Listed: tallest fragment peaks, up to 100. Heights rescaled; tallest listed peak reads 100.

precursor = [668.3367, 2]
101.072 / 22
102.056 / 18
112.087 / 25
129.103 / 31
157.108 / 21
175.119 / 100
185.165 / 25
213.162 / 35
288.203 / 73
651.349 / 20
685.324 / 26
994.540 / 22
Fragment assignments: y1 +R = 175.119 | y2 +I = 288.203 | y5 +FSE = 651.349 | b6 = 685.324 | y1-H2O = 157.108 | imm Q = 101.072 | imm E = 102.056 | imm R-NH3 = 112.087
Likeliest peptide: RTPSQDFSEIR - fairly high, 90%
Modifications: none
Molecular formula: C56H90N18O20
Theoretical neutral mass: 1334.6579 Da
Cleavages seen: 3 of 10
Measured neutral mass: 1334.659 Da
Residues the ladder does not order: R1-D6, F7-E9

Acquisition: Source organism: Microbacterium sp. LEw-1055. Sample conditions: strain: Viu22. The protease here was trypsin. What were the spectra measured on? Q Exactive HF.